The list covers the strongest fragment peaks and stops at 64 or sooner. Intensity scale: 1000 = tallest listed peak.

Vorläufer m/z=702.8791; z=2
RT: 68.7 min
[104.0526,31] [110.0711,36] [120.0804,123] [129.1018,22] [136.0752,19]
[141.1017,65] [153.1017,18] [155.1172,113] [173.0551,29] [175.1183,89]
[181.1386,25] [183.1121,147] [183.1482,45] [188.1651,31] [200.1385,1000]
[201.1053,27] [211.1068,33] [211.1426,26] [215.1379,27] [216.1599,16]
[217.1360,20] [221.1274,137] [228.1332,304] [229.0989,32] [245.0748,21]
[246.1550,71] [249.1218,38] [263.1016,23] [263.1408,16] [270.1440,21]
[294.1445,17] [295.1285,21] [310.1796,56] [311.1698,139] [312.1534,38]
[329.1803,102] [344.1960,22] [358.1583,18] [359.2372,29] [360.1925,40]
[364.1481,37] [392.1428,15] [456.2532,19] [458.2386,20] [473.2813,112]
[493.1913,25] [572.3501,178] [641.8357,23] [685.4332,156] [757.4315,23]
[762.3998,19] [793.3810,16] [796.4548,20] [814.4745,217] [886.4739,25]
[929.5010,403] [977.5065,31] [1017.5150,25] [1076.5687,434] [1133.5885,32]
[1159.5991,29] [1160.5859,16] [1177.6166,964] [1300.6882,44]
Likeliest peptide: NITFDEIVNIAR
Estimated confidence: secure, 99%
Alternative assignments: none close
Monoisotopic mass: 1403.7409 Da
Intensity explained: 81%
Organism: Homo sapiens
Order taken from the database: N1-I2
Explained peaks:
120.0804 → imm(F)
175.1183 → y1
200.1385 → a2
211.1068 → b2-NH3
215.1379 → internal IT
221.1274 → internal TF-CO
228.1332 → b2
245.0748 → internal DE
246.1550 → y2
249.1218 → internal TF
263.1016 → internal FD
311.1698 → b3-H2O
312.1534 → b3-NH3
329.1803 → b3
358.1583 → internal DEI
359.2372 → y3
364.1481 → internal TFD
392.1428 → internal FDE
456.2532 → y4-NH3
458.2386 → b4-H2O
473.2813 → y4
493.1913 → internal TFDE
572.3501 → y5
685.4332 → y6
814.4745 → y7
929.5010 → y8
1076.5687 → y9
1159.5991 → b10
1160.5859 → y10-NH3
1177.6166 → y10

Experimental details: Sampled organism(s): Homo sapiens. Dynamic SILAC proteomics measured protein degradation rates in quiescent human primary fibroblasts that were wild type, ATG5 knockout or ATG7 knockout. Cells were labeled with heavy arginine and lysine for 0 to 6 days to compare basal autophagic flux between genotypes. How were the ions fragmented? By HCD.